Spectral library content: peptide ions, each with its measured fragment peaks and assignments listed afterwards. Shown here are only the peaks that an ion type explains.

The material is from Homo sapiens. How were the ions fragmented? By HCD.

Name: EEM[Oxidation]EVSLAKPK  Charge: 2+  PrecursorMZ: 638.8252
129.10:17.3 "y1-H2O"
147.11:6.0 "y1"
200.14:9.8 "internal AK"
226.16:9.7 "y2-H2O"
231.10:9.6 "a2"
244.17:75.6 "y2"
259.09:6.3 "b2"
277.09:11.7 "internal EM[Oxidation]"
372.26:12.9 "y3"
388.12:56.1 "b3-H2O"
443.30:12.4 "y4"
509.78:30.3 "y9(2+)"
517.16:41.5 "b4-H2O"
556.39:12.2 "y5"
565.30:11.6 "y10-H2O(2+)"
606.83:33.9 "precursor-CH4SO(2+)"
629.82:68.3 "precursor-H2O(2+)"
643.41:100.0 "y6"
742.48:48.9 "y7"
871.52:12.4 "y8"
Conf.: 99%

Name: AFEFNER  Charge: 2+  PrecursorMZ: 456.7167
120.08:78.2 "immonium F"
158.09:1.5 "y1-NH3"
175.12:16.6 "y1"
191.12:72.0 "a2"
219.11:18.7 "b2"
249.12:6.3 "internal FE-CO"
262.12:1.9 "internal FN"
277.12:5.0 "internal FE"
304.16:9.1 "y2"
401.18:2.7 "y3-NH3"
412.19:1.6 "y6-H2O(2+)"
418.21:9.7 "y3"
548.25:2.0 "y4-NH3"
565.28:53.8 "y4"
694.32:100.0 "y5"
841.39:5.0 "y6"
Conf.: 99%

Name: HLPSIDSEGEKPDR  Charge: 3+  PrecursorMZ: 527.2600
110.07:55.2 "immonium H"
157.10:4.7 "internal PS-CO"
167.08:12.1 "internal PS-H2O"
175.12:42.7 "y1"
185.09:12.6 "internal PS"
223.16:89.9 "a2"
251.15:100.0 "b2"
387.20:30.2 "y3"
413.20:10.3 "internal PSID"
515.29:21.6 "y4"
665.32:11.0 "y12(2+)"
701.36:32.8 "y6"
917.43:12.5 "y8"
1032.46:13.0 "y9"
Conf.: 99%